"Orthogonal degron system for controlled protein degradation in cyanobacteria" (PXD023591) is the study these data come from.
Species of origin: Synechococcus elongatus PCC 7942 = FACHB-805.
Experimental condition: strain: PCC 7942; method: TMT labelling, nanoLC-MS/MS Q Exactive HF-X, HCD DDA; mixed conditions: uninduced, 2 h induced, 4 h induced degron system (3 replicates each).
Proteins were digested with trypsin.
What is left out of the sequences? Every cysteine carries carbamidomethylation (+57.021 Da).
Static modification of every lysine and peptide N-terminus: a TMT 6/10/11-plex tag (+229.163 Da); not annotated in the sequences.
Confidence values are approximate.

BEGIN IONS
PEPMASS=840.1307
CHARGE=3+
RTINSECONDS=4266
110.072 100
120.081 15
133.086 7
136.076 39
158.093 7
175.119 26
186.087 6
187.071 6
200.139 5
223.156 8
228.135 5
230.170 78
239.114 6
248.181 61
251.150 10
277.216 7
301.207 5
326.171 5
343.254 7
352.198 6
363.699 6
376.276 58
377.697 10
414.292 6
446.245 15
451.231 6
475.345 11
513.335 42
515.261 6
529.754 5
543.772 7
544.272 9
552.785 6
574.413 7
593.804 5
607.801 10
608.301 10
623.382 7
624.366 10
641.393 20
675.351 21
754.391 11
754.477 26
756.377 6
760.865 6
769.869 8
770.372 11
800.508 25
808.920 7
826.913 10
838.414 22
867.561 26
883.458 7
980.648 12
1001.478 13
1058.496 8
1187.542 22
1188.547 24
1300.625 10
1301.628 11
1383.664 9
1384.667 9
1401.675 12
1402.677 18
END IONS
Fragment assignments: 110.072 is immonium H; 136.076 is immonium Y; 187.071 is int GE; 223.156 is int HL-CO; 230.170 is whole tag; 239.114 is int TH; 251.150 is int HL; 352.198 is int LTH; 376.276 is y_1; 446.245 is b_2; 513.335 is y_2; 623.382 is y_3-H2O; 624.366 is y_3-NH3; 641.393 is y_3; 675.351 is b_4; 754.477 is y_4; 760.865 is b_11-H2O^2; 769.869 is b_11^2; 770.372 is b_11^2 iso1; 838.414 is b_5; 867.561 is y_5; 980.648 is y_6; 1001.478 is b_6; 1058.496 is b_7; 1187.542 is b_8; 1188.547 is b_8 iso1; 1300.625 is b_9; 1301.628 is b_9 iso1; 1383.664 is b_10-H2O; 1384.667 is b_10-H2O iso1; 1401.675 is b_10; 1402.677 is b_10 iso1
Potential peptides:
1. TDTQYYGELTHLLLQHK [near certain]
PTMs: only the fixed ones | Precursor mass error: +2.8 ppm | Explained intensity: 67% | Bond coverage: 14 of 16 | Taxon: Synechococcus elongatus | Measured neutral mass: 2517.370 Da | Stretches of unproven order: T1-D2, T3-Q4